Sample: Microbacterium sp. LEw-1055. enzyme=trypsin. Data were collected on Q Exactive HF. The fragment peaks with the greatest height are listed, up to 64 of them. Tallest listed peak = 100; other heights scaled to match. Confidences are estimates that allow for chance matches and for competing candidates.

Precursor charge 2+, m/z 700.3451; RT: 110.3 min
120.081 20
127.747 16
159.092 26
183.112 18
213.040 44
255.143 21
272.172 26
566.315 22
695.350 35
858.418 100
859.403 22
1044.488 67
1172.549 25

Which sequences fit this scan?
* AGVGAWYEFFPR (very high, 99%)

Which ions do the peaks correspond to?
120.08 (imm(F)) | 159.09 (imm(W)) | 255.14 (y2-NH3) | 272.17 (y2) | 566.32 (y4) | 695.35 (y5) | 858.42 (y6) | 1044.49 (y7) | 1172.55 (y9)

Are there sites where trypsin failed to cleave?
No, none.